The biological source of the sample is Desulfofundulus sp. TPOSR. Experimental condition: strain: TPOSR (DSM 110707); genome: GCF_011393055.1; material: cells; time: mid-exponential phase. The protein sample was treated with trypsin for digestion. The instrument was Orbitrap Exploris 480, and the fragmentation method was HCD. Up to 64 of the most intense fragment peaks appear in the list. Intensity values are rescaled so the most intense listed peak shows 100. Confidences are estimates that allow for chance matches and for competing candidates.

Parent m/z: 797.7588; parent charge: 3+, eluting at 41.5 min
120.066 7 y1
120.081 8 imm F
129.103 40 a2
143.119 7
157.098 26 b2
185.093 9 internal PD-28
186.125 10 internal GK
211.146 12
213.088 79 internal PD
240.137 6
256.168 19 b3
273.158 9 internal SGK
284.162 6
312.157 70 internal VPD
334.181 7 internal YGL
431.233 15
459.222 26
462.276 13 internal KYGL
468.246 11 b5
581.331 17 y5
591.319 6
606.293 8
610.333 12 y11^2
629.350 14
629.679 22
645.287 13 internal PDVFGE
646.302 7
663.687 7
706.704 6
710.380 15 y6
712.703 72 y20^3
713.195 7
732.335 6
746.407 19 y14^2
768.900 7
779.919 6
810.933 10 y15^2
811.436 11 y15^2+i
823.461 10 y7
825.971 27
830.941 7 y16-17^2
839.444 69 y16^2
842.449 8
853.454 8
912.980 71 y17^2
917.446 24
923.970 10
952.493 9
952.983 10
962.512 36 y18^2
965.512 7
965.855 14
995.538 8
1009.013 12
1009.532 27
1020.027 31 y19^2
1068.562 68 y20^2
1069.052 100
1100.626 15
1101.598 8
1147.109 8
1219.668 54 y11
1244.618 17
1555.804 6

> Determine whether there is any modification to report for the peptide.
No modifications to list.

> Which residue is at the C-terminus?
Threonine, T.

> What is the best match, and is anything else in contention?
VGVPDVFGESGKPGELLEKYGLT
Match probability: 0.99